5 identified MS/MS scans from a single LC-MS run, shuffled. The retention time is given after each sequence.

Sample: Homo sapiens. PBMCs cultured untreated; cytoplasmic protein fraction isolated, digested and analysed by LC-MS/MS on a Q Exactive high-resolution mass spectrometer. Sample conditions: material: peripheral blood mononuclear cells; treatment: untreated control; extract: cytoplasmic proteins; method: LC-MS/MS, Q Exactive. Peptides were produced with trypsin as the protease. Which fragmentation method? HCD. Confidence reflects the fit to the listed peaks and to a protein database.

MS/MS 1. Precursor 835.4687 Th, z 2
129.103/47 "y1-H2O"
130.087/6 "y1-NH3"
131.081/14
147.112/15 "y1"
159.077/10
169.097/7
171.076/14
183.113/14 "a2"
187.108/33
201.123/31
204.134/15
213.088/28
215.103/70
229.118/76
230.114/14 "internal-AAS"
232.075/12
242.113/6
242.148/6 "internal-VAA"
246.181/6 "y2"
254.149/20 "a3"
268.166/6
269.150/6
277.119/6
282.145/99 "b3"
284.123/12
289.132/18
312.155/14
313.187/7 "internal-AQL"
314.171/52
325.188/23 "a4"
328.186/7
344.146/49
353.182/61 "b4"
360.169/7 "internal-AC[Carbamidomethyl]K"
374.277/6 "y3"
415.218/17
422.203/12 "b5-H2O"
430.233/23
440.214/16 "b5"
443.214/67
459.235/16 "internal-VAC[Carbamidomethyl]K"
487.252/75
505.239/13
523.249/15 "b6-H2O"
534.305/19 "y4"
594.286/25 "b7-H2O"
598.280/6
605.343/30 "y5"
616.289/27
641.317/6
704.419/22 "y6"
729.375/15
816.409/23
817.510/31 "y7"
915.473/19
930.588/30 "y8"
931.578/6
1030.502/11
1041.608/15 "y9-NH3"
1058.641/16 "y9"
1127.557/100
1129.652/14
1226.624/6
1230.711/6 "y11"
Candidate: [Gln->pyro-Glu]-QVAASTAQLLVAC[Carbamidomethyl]KVK
Confidence: 99%
Retention time: 147.0 min

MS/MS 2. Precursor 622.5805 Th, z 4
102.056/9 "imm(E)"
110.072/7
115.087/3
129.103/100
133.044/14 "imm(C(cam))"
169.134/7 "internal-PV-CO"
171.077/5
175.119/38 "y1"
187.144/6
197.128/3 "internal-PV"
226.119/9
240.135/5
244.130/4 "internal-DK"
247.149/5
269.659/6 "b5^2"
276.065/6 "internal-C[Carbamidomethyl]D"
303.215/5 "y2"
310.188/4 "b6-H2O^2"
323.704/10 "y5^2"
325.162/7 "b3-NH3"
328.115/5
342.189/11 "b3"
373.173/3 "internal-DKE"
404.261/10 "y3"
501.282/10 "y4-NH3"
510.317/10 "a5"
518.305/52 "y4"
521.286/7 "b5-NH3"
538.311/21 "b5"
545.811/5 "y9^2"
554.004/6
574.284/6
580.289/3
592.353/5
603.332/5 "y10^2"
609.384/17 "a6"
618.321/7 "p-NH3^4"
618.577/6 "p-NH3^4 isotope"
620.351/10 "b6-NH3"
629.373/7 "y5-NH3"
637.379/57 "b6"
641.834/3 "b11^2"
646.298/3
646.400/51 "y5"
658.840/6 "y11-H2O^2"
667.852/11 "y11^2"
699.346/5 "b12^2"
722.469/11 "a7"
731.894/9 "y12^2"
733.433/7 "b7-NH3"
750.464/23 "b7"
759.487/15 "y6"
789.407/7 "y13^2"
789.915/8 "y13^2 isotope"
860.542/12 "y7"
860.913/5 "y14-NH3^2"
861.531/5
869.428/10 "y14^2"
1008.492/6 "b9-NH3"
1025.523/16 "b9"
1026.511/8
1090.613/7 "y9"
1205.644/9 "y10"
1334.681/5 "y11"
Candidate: QGRPVVIC[Carbamidomethyl]DKEDTETIKNTKR
Confidence: 99%
Retention time: 17.4 min

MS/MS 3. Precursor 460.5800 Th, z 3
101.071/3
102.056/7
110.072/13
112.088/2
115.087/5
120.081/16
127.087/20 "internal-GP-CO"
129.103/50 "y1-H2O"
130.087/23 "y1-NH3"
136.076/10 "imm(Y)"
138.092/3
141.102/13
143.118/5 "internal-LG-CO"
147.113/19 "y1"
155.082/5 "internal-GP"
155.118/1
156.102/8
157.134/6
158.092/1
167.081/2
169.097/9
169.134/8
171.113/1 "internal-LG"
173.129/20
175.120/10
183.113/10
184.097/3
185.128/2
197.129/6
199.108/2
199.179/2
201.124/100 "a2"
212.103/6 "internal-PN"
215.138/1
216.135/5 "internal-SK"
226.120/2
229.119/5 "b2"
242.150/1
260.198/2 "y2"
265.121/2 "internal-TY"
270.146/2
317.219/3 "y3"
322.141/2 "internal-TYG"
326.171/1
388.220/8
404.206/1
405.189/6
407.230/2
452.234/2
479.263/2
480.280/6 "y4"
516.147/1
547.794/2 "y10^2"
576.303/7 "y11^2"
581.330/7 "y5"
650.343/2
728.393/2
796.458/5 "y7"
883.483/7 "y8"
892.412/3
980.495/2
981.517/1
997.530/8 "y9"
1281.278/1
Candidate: DLGPNSSKTYGIK
Confidence: 90%
Retention time: 40.5 min

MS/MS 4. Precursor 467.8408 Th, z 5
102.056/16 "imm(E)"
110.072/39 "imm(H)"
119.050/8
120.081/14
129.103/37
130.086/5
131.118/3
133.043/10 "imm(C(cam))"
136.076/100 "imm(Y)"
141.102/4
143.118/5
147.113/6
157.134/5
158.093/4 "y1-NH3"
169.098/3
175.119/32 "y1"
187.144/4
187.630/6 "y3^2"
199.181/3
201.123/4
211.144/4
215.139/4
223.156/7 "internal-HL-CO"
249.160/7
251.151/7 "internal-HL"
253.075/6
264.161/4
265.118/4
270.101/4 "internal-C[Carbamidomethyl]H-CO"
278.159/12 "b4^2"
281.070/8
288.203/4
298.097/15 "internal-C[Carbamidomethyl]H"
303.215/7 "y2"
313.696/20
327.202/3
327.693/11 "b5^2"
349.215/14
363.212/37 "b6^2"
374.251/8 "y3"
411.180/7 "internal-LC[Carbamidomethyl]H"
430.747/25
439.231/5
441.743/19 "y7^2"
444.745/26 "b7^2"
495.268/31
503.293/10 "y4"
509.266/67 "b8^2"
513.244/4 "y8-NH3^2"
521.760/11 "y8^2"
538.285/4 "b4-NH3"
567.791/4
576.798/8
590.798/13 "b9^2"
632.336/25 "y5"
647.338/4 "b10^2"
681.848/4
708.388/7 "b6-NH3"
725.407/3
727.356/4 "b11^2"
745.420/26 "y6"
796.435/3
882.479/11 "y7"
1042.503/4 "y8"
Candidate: RRQNVAYEYLC[Carbamidomethyl]HLEEAKR
Confidence: 99%
Retention time: 90.0 min

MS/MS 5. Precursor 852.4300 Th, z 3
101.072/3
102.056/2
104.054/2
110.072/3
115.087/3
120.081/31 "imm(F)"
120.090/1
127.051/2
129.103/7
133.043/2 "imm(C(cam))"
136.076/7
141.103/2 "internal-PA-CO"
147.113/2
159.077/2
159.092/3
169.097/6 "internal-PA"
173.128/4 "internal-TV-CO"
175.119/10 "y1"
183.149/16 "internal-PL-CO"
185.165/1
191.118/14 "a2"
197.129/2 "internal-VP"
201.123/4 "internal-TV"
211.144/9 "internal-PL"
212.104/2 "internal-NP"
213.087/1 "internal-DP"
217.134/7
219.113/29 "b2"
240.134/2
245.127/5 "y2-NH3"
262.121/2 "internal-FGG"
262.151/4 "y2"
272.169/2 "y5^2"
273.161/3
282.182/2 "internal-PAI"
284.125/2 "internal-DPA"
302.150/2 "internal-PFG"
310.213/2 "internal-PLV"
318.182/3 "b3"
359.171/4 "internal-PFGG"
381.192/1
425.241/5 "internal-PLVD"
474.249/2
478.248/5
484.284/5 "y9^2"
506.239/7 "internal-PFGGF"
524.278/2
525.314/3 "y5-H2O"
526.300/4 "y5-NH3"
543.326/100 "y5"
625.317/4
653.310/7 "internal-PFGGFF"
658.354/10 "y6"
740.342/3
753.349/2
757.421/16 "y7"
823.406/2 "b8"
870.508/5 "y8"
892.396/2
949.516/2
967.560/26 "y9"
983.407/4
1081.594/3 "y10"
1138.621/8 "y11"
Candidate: FAVPFGGFFSC[Carbamidomethyl]TVGNPLVDPAISR
Confidence: 99%
Retention time: 237.8 min